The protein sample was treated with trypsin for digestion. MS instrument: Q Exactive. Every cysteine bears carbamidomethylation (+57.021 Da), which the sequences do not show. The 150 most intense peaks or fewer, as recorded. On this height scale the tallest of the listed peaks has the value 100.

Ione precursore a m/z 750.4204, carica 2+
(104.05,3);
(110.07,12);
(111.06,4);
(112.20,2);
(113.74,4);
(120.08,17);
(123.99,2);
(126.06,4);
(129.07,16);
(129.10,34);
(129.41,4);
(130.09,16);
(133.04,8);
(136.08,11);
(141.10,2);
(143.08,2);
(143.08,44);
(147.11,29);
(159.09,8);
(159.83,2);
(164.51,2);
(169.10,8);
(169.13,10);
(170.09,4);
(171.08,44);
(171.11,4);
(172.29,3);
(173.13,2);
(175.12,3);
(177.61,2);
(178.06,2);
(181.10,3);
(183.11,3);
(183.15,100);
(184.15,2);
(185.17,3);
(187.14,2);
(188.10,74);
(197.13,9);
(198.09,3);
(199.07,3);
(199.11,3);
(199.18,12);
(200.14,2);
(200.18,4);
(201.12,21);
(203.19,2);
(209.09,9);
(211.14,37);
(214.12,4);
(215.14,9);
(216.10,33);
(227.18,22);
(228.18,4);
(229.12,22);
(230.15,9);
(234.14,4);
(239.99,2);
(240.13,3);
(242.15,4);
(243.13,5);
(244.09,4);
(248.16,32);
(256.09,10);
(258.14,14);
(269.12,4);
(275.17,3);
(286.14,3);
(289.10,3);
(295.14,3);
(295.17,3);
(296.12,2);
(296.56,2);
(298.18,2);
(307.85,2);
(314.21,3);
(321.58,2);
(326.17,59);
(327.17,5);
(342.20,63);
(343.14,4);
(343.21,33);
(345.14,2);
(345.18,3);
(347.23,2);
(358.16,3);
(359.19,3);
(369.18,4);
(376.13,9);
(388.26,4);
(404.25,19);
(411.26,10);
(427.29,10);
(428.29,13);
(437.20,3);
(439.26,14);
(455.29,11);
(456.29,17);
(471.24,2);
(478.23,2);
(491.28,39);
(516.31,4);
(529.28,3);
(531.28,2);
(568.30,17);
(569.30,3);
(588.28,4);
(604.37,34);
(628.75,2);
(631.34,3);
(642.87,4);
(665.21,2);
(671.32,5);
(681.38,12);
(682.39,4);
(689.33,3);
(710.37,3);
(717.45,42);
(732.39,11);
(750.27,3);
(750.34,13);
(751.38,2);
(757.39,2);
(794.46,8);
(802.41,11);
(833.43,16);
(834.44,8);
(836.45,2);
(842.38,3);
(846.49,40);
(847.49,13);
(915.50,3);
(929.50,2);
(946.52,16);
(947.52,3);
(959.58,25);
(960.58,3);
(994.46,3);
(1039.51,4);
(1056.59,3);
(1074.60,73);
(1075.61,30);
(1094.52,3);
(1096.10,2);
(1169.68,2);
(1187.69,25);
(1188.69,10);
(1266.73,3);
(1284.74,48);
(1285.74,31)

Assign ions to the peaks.
- 188.10: a2
- 1074.60: y10
- 342.20: int. LDL
- 326.17: int. PLD
- 1284.74: y12
- 717.45: y7
- 846.49: y8
- 491.28: y5
- 129.10: y1-H2O
- 604.37: y6
- 216.10: b2
- 343.21: int. LDL isotope
- 248.16: y2
- 1285.74: y12 isotope
- 1075.61: y10 isotope
- 147.11: y1
- 1187.69: y11
- 959.58: y9
- 404.25: y4
- 568.30: int. PLDLE
- 130.09: y1-NH3
- 439.26: int. PLDL
- 258.14: int. LSG
- 847.49: y8 isotope
- 681.38: int. PLDLEI
- 1188.69: y11 isotope
- 230.15: y2-H2O
- 327.17: int. PLD isotope
- 642.87: y12^2
- 682.39: int. PLDLEI isotope
- 314.21: int. ILS
- 358.16: int. DLE
- 345.18: int. SGVT
- 960.58: y9 isotope
- 295.14: b3-H2O
- 198.09: b2-H2O
- 1056.59: y10-H2O
- 1266.73: y12-H2O
- 569.30: int. PLDLE isotope
- 240.13: int. LSG-H2O
- 199.07: b2-NH3
- 471.24: int. LDLE
- 1169.68: y11-H2O
- 296.12: b3-NH3
- 347.23: y3

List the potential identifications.
NTPLDLEILSGVTK (99%)
Another precursor seems to contribute: ISCQVTLLDGTILTTDQLQK, charge 3, m/z 749.74; its peaks: b2 201.12, y2 275.17, y3 388.26, y4 516.31, b5 588.28, y5 631.34, b6 689.33, y6 732.39, b7 802.41, y7 833.43, b8 915.50, y8 946.52